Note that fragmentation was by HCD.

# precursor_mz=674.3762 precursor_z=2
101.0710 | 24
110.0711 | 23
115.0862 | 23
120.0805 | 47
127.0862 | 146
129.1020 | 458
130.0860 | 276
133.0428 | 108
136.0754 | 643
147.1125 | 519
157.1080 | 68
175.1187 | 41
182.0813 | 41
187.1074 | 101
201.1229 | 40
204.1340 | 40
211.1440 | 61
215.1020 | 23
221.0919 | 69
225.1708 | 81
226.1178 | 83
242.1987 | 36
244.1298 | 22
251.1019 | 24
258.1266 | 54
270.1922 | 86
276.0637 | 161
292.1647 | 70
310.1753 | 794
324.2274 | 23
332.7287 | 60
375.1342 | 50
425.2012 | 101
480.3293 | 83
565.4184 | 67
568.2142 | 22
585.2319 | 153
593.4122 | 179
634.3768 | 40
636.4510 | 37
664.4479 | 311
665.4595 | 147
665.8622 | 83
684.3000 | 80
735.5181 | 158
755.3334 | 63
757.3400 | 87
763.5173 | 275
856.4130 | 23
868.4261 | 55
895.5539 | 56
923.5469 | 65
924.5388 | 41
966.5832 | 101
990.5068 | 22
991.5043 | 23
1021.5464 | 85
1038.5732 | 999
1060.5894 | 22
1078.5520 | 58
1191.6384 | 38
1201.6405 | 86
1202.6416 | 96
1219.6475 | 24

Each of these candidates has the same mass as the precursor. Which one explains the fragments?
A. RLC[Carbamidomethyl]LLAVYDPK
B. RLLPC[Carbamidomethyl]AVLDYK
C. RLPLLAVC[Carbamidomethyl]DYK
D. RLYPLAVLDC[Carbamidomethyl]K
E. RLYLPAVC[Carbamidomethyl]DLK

The peptide is RLPLLAVC[Carbamidomethyl]DYK (C). Matched b and y ions stand at 5 for A, 11 for B, 18 for C, 5 for D and 5 for E.

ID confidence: 99%
Interpreted peaks: y1-H2O = 129.1020, y1-NH3 = 130.0860, imm(C(cam)) = 133.0428, imm(Y) = 136.0754, y1 = 147.1125, LP internal = 211.1440, a2 = 242.1987, b2 = 270.1922, C[Carbamidomethyl]D internal = 276.0637, y2-H2O = 292.1647, y2 = 310.1753, LPL internal = 324.2274, b6(2+) = 332.7287, VC[Carbamidomethyl]D internal = 375.1342, y3 = 425.2012, b4 = 480.3293, a5 = 565.4184, y4 = 585.2319, b5 = 593.4122, a6 = 636.4510, b6 = 664.4479, prec-NH3(2+) = 665.8622, y5 = 684.3000, a7 = 735.5181, y6 = 755.3334, b7 = 763.5173, y7 = 868.4261, a8 = 895.5539, b8 = 923.5469, b9-NH3 = 1021.5464, b9 = 1038.5732, y9 = 1078.5520, y10 = 1191.6384, b10 = 1201.6405, b10+i = 1202.6416